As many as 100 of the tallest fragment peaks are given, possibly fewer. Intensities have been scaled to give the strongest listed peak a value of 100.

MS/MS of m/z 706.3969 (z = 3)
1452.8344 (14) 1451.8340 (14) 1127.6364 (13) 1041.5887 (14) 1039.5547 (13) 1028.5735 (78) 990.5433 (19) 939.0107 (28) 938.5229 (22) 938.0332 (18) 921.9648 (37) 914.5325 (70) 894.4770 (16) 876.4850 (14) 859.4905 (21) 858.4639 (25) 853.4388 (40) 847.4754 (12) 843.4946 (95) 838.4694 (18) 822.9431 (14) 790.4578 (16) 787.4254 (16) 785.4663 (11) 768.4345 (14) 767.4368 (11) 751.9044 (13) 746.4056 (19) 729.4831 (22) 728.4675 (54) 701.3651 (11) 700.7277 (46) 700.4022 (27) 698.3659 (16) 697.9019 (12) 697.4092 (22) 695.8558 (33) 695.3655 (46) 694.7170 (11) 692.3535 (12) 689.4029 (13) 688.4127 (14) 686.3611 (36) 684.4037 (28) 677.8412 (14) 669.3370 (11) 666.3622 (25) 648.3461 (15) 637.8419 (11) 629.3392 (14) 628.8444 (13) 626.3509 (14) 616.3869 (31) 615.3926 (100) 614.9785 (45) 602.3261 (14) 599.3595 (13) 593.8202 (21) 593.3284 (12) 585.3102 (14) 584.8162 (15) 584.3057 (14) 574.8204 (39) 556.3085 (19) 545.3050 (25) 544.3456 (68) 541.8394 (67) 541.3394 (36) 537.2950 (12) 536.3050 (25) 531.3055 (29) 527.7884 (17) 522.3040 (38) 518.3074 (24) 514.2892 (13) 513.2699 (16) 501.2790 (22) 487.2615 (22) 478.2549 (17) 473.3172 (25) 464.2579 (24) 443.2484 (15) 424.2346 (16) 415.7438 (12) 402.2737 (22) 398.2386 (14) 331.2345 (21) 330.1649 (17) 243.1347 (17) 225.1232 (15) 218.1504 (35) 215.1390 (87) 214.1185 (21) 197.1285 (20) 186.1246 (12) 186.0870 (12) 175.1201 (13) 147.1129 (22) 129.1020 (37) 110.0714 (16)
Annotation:
147.1129,y1 +K
218.1504,y2 +A
331.2345,y3 +L
402.2737,y4 +A
473.3172,y5 +A
544.3456,y6 +A
615.3926,y7 +A
728.4675,y8 +L
843.4946,y9 +D
914.5325,y10 +A
1028.5735,y11 +N
1127.6364,y12 +V
1451.8340,y15 +PLN
790.4578,y16 2+ +K
938.0332,y19 2+ +GTH
243.1347,b2 +EL
666.3622,b6
876.4850,b8 +PL
990.5433,b9 +N
545.3050,b10 2+ +V
602.3261,b11 2+ +N
637.8419,b12 2+ +A
695.3655,b13 2+ +D
751.9044,b14 2+ +L
787.4254,b15 2+ +A
822.9431,b16 2+ +A
858.4639,b17 2+ +A
129.1020,y1-H2O
225.1232,b2-H2O
648.3461,b6-H2O
487.2615,b9-NH3 2+
536.3050,b10-H2O 2+
593.3284,b11-H2O 2+
593.8202,b11-NH3 2+
628.8444,b12-H2O 2+
629.3392,b12-NH3 2+
686.3611,b13-H2O 2+
215.1390,a2
700.4022,precursor-H2O 3+
700.7277,precursor-NH3 3+
186.0870,internal NA
186.1246,internal NV-CO
214.1185,internal NV
424.2346,internal GTHK
110.0714,imm H
1452.8344,y15 M+1
Ranking:
1. ELGTHKPLNVNADLAAAALAK (0.99)
Modifications: none; Molecular formula: C93H157N27O29; Monoisotopic mass: 2116.1641 Da; Precursor mass error: +2.3 ppm; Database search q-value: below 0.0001; Protein: Acetylglutamate kinase (argB, B2URE3); Position in protein: 181-201; Protein's organism: Akkermansia muciniphila; Measured neutral mass: 2116.169 Da; Stretches of unproven order: E1-L2, G3-H5, P7-L8

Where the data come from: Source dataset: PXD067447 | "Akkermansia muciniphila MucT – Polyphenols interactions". Sample organism: Akkermansia muciniphila ATCC BAA-835. Sample details: strain: MucT (ATCC BAA-835); material: cells; medium: basal medium; treatment: vehicle control; time: 12 h. The digest was prepared with trypsin. Run on Orbitrap Exploris 480, fragmented with HCD.